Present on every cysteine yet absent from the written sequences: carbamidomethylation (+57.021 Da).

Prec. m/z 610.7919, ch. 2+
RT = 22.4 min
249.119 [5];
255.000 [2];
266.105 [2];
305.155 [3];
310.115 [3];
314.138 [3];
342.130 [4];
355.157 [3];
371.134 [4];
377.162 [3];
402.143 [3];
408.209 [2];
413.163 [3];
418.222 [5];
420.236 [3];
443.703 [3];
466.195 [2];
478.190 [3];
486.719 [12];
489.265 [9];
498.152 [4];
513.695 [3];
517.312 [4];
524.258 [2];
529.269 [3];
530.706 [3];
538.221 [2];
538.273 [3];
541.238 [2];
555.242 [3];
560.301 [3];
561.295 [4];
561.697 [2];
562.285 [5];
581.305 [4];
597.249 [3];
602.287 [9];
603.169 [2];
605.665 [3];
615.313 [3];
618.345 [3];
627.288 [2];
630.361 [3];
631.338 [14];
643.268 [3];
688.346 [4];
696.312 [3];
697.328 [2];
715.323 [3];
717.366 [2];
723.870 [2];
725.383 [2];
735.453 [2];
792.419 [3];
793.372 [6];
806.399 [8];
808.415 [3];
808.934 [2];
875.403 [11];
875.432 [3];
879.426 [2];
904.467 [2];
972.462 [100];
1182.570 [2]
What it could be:
* FTPDEAAAAAEK	near certain
Molecular formula: C53H81N13O20
Bond coverage: 6 of 11
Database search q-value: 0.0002
From protein: Succinate--CoA ligase [ADP-forming] subunit beta (sucC, B8GYZ1)
Protein positions: 26-37
Protein's organism: Caulobacter vibrioides
Specificity: one end was not made by the enzyme
Assignments: {"y4+": 418.22, "y5+": 489.27, "y6+": 560.30, "y7+": 631.34, "y9+": 875.40, "y10+": 972.46, "b2+": 249.12, "b6-H2O+": 643.27, "p-NH3++": 602.29, "int PDE": 342.13, "int PDEA": 413.16, "int PDEAAA": 555.24}

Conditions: Species sampled: Caulobacter vibrioides NA1000. Conditions of this sample: strain: NA1000; medium: PYE. Protease used: trypsin. Which instrument? timsTOF Pro.